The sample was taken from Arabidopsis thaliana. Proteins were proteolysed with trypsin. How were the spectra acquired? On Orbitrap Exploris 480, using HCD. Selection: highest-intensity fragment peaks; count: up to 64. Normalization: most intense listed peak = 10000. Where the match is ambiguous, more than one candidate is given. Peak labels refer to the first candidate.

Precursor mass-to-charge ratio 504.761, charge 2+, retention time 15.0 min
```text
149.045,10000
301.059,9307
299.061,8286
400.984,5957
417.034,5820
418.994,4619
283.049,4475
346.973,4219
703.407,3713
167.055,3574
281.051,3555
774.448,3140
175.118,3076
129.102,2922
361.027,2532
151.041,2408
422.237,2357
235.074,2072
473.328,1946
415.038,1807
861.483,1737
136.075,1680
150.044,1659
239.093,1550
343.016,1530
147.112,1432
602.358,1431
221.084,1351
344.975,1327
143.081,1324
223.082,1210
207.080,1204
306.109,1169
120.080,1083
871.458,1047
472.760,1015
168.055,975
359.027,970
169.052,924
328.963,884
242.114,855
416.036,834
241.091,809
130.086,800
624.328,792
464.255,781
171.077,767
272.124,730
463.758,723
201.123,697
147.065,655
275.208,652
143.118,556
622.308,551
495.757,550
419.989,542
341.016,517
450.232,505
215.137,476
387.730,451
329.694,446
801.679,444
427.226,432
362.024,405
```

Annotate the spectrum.
y_1 +R (175.12); y_4 +GLK (473.33); y_5 +E (602.36); y_6 +T (703.41); y_7 +A (774.45); y_7(2+) (387.73); y_8 +S (861.48); b_2 +M[Oxidation]S (235.07); b_3 +A (306.11); y_8-H2O(2+) (422.24); b_2-CH4SO (171.08); b_3-CH4SO (242.11); a_2 (207.08); prec-CH4SO(2+) (472.76); prec-H2O(2+) (495.76)

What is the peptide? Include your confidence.
M[Oxidation]SATEGLKR
Posterior probability: 0.99